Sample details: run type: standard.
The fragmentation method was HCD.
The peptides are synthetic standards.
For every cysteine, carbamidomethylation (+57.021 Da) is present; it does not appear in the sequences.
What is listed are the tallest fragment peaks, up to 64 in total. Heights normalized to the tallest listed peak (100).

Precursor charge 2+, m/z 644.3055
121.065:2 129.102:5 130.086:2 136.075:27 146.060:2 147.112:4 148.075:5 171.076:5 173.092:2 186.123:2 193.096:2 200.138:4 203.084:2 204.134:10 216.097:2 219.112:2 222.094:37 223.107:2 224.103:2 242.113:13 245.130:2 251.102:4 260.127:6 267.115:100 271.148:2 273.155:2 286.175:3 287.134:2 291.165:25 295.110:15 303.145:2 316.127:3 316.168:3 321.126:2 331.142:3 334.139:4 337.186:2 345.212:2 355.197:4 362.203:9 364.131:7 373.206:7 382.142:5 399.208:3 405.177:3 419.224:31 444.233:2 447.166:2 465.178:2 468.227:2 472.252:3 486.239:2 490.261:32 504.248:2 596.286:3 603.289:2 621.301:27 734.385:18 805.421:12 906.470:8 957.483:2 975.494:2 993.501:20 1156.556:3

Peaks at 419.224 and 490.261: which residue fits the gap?
Observed difference: 71.037. Matching residue: alanine (A). Residue mass: 71.037.

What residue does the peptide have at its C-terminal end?
Lysine (K)

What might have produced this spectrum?
MYSTALMAGASGK
P(correct): 0.99

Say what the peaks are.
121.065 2 ?
129.102 5 y1-H2O
130.086 2 y1-NH3
136.075 27 immonium Y
146.060 2 ?
147.112 4 y1
148.075 5 ?
171.076 5 ?
173.092 2 int TA
186.123 2 y2-H2O
193.096 2 ?
200.138 4 ?
203.084 2 int MA
204.134 10 y2
216.097 2 int GAS
219.112 2 ?
222.094 37 ?
223.107 2 int YS-CO
224.103 2 ?
242.113 13 ?
245.130 2 int LM
251.102 4 int YS
260.127 6 ?
267.115 100 a2
271.148 2 ?
273.155 2 y3-H2O
286.175 3 int TAL
287.134 2 int AGAS
291.165 25 y3
295.110 15 b2
303.145 2 ?
316.127 3 ?
316.168 3 int ALM
321.126 2 ?
331.142 3 int MAGA
334.139 4 ?
337.186 2 ?
345.212 2 ?
355.197 4 ?
362.203 9 y4
364.131 7 b3-H2O
373.206 7 int STAL
382.142 5 b3
399.208 3 ?
405.177 3 ?
419.224 31 y5
444.233 2 ?
447.166 2 ?
465.178 2 b4-H2O
468.227 2 ?
472.252 3 y6-H2O
486.239 2 ?
490.261 32 y6
504.248 2 ?
596.286 3 ?
603.289 2 y7-H2O
621.301 27 y7
734.385 18 y8
805.421 12 y9
906.470 8 y10
957.483 2 ?
975.494 2 y11-H2O
993.501 20 y11
1156.556 3 y12

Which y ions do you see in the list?
y1, y2, y3, y4, y5, y6, y7, y8, y9, y10, y11 and y12.

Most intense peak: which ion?
That peak, m/z 267.115, is a2: the first 2 residues (MY), charge 1+, minus CO.

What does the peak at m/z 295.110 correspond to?
The m/z 295.110 peak is b2, meaning the first 2 residues (MY), charge 1+.

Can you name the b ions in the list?
b2 and b3.